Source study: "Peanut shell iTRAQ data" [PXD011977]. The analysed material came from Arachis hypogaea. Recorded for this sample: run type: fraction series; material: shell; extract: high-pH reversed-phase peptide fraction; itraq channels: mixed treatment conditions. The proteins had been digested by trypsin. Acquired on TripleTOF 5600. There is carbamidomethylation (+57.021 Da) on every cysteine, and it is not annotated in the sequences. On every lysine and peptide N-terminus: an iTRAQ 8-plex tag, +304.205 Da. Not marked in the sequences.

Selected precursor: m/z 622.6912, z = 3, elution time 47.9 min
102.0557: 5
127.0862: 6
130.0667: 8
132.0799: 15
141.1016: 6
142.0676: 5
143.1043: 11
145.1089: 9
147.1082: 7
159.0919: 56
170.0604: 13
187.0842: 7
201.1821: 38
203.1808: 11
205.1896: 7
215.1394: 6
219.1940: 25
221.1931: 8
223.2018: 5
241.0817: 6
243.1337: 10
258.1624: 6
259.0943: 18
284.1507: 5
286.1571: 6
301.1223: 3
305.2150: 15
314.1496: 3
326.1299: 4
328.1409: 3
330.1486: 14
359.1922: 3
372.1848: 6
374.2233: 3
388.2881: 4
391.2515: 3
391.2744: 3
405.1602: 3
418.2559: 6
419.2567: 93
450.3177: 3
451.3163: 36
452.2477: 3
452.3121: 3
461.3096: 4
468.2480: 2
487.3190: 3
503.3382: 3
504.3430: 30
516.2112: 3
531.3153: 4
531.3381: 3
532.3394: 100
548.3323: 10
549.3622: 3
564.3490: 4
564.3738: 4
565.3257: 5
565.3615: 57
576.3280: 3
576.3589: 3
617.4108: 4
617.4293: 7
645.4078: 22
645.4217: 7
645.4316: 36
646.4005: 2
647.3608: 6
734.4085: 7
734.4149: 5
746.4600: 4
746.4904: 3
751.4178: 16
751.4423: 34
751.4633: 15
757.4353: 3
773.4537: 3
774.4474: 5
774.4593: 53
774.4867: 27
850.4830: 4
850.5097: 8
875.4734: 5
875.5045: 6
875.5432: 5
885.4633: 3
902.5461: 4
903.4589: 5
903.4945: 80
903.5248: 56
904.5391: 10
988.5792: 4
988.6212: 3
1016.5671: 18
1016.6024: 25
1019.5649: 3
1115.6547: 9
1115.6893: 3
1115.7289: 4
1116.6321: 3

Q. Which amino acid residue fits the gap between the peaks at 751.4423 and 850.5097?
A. The match is valine (V): gap 99.0674, residue mass 99.0684.

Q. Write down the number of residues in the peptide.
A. The peptide is 10 residues long.

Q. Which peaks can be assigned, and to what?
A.
* 451.3163 = y1 +K
* 565.3615 = y2 +N
* 751.4423 = y3 +W
* 850.5097 = y4 +V
* 419.2567 = b1 +N
* 532.3394 = b2 +I
* 645.4217 = b3 +L
* 774.4593 = b4 +E
* 903.4945 = b5 +E
* 1016.6024 = b6 +I
* 1115.6547 = b7 +V
* 548.3323 = y2-NH3
* 734.4149 = y3-NH3
* 757.4353 = b4-NH3
* 504.3430 = a2
* 617.4293 = a3
* 215.1394 = int(LE-CO)
* 241.0817 = int(EE-H2O)
* 243.1337 = int(LE)
* 258.1624 = int(VW-CO)
* 259.0943 = int(EE)
* 286.1571 = int(VW)
* 102.0557 = immonium E
* 159.0919 = immonium W
* 305.2150 = cleaved tag

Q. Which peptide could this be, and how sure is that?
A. NILEEIVWNK - 99%

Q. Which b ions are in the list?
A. b1, b2, b3, b4, b5, b6 and b7.

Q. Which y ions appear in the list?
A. y1, y2, y3 and y4.